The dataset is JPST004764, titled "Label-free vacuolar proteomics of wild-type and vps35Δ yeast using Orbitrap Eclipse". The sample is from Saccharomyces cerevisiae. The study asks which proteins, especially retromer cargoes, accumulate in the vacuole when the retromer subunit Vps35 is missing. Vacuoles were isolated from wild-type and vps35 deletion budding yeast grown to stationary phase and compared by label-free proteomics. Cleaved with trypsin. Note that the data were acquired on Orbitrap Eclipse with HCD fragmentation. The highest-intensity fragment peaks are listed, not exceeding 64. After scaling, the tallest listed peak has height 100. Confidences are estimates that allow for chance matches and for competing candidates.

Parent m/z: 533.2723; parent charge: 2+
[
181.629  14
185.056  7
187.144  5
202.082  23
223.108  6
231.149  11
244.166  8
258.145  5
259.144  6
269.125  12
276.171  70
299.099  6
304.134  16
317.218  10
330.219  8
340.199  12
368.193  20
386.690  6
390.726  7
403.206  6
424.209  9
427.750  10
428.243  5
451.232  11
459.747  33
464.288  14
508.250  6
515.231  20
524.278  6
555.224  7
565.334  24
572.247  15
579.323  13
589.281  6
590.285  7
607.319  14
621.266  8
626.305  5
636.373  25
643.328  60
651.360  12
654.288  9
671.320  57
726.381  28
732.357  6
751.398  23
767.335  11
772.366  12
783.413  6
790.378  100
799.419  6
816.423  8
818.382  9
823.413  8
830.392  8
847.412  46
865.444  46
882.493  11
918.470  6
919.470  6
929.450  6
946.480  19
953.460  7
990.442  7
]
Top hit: FKPGNVM[Oxidation]GVT
Confidence: confident, 98%
Next best: -
PTMs: oxidation on M7; Molecular formula: C47H76N12O14S; Monoisotopic mass: 1064.5325 Da; Precursor mass error: -2.3 ppm; Cleavages seen: 4 of 9; Protein's organism: Saccharomyces cerevisiae; Termini: one end was not made by the enzyme; Order not shown by the fragments: P3-G8
Peaks accounted for:
258.145 y_3-H2O
259.144 b_2-NH3
269.125 PGN internal
276.171 b_2
304.134 VM[Oxidation]G internal
368.193 PGNV internal
386.690 b_7-H2O 2+
424.209 b_8 2+
515.231 PGNVM[Oxidation] internal
572.247 PGNVM[Oxidation]G internal
726.381 y_8-CH4SO
783.413 b_8-CH4SO
830.392 b_8-NH3
847.412 b_8
918.470 y_9
919.470 y_9 isotope
929.450 b_9-NH3
946.480 b_9